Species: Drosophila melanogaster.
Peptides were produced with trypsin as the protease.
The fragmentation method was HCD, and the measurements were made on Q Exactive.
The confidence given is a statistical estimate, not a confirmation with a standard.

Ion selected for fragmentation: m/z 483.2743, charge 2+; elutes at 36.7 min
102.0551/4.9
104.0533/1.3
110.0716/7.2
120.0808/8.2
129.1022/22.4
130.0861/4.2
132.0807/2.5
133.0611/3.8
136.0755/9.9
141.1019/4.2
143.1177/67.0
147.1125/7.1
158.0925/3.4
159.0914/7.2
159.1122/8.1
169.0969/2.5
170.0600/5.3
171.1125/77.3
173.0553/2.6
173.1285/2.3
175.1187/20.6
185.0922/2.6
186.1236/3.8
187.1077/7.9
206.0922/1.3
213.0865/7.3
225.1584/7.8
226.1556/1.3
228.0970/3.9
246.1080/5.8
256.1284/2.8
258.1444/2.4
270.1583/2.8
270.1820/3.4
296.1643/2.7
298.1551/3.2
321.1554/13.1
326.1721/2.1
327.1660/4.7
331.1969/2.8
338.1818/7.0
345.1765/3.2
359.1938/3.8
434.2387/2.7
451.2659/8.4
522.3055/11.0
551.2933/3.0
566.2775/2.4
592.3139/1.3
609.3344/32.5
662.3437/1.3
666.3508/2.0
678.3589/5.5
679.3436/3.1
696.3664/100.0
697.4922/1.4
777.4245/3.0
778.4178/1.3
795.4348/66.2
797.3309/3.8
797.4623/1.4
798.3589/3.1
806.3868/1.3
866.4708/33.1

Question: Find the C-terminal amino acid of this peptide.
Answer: R = arginine.

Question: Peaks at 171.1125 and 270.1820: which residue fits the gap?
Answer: Gap of 99.0695 observed, consistent with residue mass 99.0684 for valine (V).

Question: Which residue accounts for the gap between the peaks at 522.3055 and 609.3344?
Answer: For a gap of 87.0289, the match is serine (S), with residue mass 87.0320.

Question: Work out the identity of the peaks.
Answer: 175.1187 is y1 +R | 338.1818 is y2 +Y | 451.2659 is y3 +I | 522.3055 is y4 +A | 609.3344 is y5 +S | 696.3664 is y6 +S | 795.4348 is y7 +V | 866.4708 is y8 +A | 171.1125 is b2 +VA | 270.1820 is b3 +V | 158.0925 is y1-NH3 | 321.1554 is y2-NH3 | 434.2387 is y3-NH3 | 592.3139 is y5-NH3 | 296.1643 is y5-H2O++ | 678.3589 is y6-H2O | 679.3436 is y6-NH3 | 777.4245 is y7-H2O | 143.1177 is a2 | 159.1122 is internal VS-CO | 169.0969 is internal VS-H2O | 187.1077 is internal VS | 228.0970 is internal SSA-H2O | 246.1080 is internal SSA | 258.1444 is internal AVS | 345.1765 is internal AVSS | 359.1938 is internal SSAI | 136.0755 is Y immonium

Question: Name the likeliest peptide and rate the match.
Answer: VAVSSAIYR
Posterior probability: 0.99

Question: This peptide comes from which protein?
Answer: Uncharacterized protein, isoform C (CG10441, X2JAE9), residues 73 to 81; number of other genes with the same peptide: 1.

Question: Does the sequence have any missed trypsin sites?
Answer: No missed sites.